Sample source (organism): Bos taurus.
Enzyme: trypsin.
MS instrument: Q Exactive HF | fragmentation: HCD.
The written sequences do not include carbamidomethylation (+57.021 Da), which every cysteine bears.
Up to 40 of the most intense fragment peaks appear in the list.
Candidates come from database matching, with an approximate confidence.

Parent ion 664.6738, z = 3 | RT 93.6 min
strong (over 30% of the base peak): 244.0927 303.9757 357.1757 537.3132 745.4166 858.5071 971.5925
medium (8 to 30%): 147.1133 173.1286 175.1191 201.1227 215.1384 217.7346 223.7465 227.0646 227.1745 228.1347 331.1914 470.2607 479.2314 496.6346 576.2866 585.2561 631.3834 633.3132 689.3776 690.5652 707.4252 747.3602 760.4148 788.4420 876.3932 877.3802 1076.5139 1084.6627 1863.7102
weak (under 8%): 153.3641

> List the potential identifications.
NLHNPIVQSLEDLEDQK (high)

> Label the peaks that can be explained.
147.1133 [y1], 228.1347 [b2], 479.2314 [b4], 576.2866 [b5], 689.3776 [b6], 747.3602 [y6], 788.4420 [b7], 876.3932 [y7], 1076.5139 [y9]

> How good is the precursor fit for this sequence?
The theoretical m/z is 664.6726, which gives an error of +1.8 ppm.

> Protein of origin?
Kazrin, periplakin interacting protein (KAZN, A0AAA9TWU2), residues 447 to 463.

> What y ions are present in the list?
y1, y6, y7 and y9.

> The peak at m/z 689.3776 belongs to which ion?
mz=689.3776; ion=b6; description=the first 6 residues (NLHNPI), charge 1+